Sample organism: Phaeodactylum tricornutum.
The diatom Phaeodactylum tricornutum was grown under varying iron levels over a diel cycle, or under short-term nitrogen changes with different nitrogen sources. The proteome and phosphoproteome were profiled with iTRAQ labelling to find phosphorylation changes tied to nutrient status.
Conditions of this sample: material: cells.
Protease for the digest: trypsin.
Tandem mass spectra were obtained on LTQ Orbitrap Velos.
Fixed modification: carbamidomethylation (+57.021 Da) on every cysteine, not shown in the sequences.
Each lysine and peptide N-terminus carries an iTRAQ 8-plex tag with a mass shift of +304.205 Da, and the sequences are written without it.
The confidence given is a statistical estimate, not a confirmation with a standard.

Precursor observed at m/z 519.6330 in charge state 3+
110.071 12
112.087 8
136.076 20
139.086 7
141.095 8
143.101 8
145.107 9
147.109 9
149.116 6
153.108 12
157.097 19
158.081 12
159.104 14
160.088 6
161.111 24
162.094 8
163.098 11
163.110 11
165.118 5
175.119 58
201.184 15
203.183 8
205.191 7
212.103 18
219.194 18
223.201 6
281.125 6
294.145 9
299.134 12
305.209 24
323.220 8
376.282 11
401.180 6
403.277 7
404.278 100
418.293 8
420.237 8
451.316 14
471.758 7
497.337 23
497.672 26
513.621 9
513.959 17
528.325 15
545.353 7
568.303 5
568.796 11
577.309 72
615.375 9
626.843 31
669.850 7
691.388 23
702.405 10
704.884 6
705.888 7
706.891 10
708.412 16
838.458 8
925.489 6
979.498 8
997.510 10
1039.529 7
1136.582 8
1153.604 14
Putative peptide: VPNSFYTLRR
Reliability: almost certain
PTMs: only the fixed ones; Molecular formula: C64[13C]7H113N20[15N]O18; Theoretical neutral mass: 1555.8778 Da; Share of listed intensity explained: 55%; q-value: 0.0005; From protein: Uncharacterized protein (PTTT1_LOCUS6695, A0A8J9SF74); Location: 96-105; Species: Phaeodactylum tricornutum; Observed mass: 1555.877 Da; Order not fixed by the main ion series: P2-N3, T7-R9
Ion assignments: 112.087 (imm(R-NH3)) | 136.076 (imm(Y)) | 175.119 (y1) | 212.103 (int(PN)) | 281.125 (int(PNS-H2O)) | 299.134 (int(PNS)) | 305.209 (whole tag) | 376.282 (a1) | 404.278 (b1) | 471.758 (y7(2+)) | 513.621 (precursor-H2O(3+)) | 513.959 (precursor-NH3(3+)) | 528.325 (y4-NH3) | 545.353 (y4) | 568.303 (y9-H2O(2+)) | 568.796 (y9-NH3(2+)) | 577.309 (y9(2+)) | 615.375 (b3) | 691.388 (y5-NH3) | 702.405 (b4) | 708.412 (y5) | 838.458 (y6-NH3) | 925.489 (y7-NH3) | 1039.529 (y8-NH3) | 1136.582 (y9-NH3) | 1153.604 (y9)